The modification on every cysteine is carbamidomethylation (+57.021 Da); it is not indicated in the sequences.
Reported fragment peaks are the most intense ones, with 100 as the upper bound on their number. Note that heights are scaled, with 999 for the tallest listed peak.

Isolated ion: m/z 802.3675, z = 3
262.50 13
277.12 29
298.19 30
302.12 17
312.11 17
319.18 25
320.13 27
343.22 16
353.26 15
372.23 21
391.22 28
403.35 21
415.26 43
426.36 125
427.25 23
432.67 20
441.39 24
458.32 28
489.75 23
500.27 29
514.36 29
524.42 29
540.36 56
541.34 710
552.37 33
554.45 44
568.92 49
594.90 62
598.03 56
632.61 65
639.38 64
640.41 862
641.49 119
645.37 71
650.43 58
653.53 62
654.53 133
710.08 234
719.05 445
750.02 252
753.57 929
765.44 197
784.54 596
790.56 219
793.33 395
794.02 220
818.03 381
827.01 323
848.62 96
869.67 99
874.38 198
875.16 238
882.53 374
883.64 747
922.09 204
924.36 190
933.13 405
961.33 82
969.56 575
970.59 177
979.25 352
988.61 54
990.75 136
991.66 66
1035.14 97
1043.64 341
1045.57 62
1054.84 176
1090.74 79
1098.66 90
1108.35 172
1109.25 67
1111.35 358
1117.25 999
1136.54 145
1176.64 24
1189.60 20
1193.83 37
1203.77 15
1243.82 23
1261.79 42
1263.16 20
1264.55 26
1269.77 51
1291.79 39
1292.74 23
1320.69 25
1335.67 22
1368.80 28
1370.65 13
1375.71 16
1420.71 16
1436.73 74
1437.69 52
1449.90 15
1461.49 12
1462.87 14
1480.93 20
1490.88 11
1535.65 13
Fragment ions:
ion	m/z
y19^2+	1117.25
y6	753.57
y5	640.41
b16^2+	883.64
y4	541.34
y8	969.56
b13^2+	719.05
b17^2+	933.13
b15-18^2+	818.03
y7	882.53
b20^2+	1111.35
y17^2+	979.25
y18^2+	1043.64
b15^2+	827.01
b13-18^2+	710.08
y16^2+	922.09
b16-18^2+	874.38
b17-18^2+ or b17-17^2+	924.36
y8 isotope	970.59
b19^2+	1054.84
b10	1136.54
b18^2+	990.75
b12^2+	654.53
y3	426.36
y5 isotope	641.49
y15-18^2+	869.67
y9	1098.66
b13	1436.73
b12-18^2+	645.37
b19-18^2+	1045.57
b6	650.43
b13 isotope	1437.69
y11	1269.77
b10^2+	568.92
y2	298.19
b3	320.13
y3 isotope	427.25
Top candidate: TAFENSEHGYGNESELVDQIR[Label:13C(6)15N(4)]
Confidence: very strong, 99%
Modifications: a heavy SILAC label on R21 | Formula: C95[13C]6H151N25[15N]4O39 | Calculated mass: 2404.0807 Da | Mass error: +0.0 ppm | Explained intensity: 71% | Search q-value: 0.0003 | Order not fixed by the main ion series: T1-A2, E7-Y10, G11-N12

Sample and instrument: The analysed material came from Staphylococcus aureus subsp. aureus str. Newman. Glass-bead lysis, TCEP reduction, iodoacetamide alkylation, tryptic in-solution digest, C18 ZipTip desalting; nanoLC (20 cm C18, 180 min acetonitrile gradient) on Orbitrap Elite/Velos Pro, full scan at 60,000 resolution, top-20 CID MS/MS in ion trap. Conditions of this sample: strain: Newman; material: cells; medium: chemically defined medium without methionine; treatment: methionine addition after methionine deprivation; dose: 10 mM methionine. Proteins were cut into peptides with trypsin. Fragment tolerance: 0.5 m/z.